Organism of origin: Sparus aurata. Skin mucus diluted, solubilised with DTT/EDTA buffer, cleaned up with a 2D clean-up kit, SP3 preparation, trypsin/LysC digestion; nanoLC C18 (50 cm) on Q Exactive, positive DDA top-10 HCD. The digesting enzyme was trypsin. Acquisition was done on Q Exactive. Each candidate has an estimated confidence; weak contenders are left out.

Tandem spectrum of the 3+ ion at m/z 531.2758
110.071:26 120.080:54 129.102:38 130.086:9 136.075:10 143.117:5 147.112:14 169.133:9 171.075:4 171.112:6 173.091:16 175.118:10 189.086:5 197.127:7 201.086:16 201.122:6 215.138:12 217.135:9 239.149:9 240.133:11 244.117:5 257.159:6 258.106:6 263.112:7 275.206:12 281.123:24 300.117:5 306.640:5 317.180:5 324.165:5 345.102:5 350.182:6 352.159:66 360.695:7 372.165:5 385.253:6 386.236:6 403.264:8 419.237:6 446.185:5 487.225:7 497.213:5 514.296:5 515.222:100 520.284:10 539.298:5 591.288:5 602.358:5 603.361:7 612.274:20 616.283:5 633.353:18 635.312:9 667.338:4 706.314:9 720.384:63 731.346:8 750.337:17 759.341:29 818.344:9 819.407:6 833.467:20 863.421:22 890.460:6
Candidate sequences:
1) (+42.01)-THAYPFLSTEQKK - 0.99
Calculated mass: 1590.8042 Da; Precursor mass error: +0.9 ppm; Share of listed intensity explained: 71%; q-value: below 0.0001; Protein: Fructose-bisphosphate aldolase (ALDOA, A0A671VEZ0); Location: 2-14; Protein's organism: Sparus aurata; Neutral mass: 1590.806 Da; Residues whose order the peaks leave open: T1-H2, T9-E10
Ions assigned:
- Imm-H, 110.071
- Imm-F, 120.080
- y1-H2O, 129.102
- y1-NH3, 130.086
- Imm-Y, 136.075
- y1, 147.112
- int(ST-H2O), 171.075
- int(ST), 189.086
- int(LS), 201.122
- int(QK), 257.159
- int(EQ), 258.106
- b2-H2O, 263.112
- y2, 275.206
- b2, 281.123
- b5(2+), 306.640
- y5(2+), 317.180
- a3, 324.165
- b3, 352.159
- y6(2+), 360.695
- int(HAY), 372.165
- y3-H2O, 385.253
- y3-NH3, 386.236
- y3, 403.264
- int(STEQ), 446.185
- a4, 487.225
- b4-H2O, 497.213
- y4-H2O, 514.296
- b4, 515.222
- y9(2+), 539.298
- b5, 612.274
- y5, 633.353
- y6, 720.384
- a6, 731.346
- b6, 759.341
- y7, 833.467